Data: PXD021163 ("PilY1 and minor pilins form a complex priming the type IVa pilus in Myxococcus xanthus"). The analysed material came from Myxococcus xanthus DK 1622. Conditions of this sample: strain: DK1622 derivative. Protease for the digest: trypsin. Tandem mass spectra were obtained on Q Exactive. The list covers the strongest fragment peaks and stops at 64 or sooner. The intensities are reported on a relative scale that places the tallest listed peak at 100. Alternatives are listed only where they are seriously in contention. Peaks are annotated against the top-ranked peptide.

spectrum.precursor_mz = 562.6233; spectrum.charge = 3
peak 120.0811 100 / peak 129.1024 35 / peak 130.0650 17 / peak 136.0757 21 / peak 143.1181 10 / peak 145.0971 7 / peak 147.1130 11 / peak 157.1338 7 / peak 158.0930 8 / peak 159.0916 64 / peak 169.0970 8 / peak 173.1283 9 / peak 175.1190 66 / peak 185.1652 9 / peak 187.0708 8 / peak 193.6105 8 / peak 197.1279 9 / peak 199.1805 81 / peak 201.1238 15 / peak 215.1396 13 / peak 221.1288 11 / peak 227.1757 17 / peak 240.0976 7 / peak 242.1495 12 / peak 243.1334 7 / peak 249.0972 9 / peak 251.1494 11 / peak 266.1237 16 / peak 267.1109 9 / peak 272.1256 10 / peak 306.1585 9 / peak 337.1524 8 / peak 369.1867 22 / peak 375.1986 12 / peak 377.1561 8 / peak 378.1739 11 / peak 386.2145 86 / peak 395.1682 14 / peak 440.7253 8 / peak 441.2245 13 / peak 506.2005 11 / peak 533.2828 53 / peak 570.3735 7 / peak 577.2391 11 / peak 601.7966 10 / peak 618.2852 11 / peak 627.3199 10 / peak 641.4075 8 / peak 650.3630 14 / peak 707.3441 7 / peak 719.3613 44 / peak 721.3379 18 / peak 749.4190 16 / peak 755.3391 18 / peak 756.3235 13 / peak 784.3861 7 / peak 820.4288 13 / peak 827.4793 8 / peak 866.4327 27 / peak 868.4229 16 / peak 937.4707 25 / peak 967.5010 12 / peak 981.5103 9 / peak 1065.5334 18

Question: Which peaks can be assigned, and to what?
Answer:
immonium F	120.0811
y1-NH3+	158.0930
immonium W	159.0916
y1+	175.1190
y3++	193.6105
a2+	199.1805
b2+	227.1757
int(IQ)	242.1495
int(EH-H2O)	249.0972
int(HQ)	266.1237
int(EH)	267.1109
y3-NH3+	369.1867
b6++	375.1986
int(QEH-H2O)	377.1561
y3+	386.2145
int(QEH)	395.1682
y4+	533.2828
y9++	601.7966
y5+	719.3613
y11-H2O++	721.3379
b7+	820.4288
y6+	866.4327
y7+	937.4707
b8+	967.5010
y8+	1065.5334

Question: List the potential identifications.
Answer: LIQEHQAFWFPNR
Confidence: firm, 99%
Next best: -
Probably mixed in: GIIHTAGVLEDGVILHQDAER, 4+, precursor 561.55. Ions: y5+ 618.2852, b7+ 650.3630, y6+ 755.3391, y7+ 868.4229, y8+ 981.5103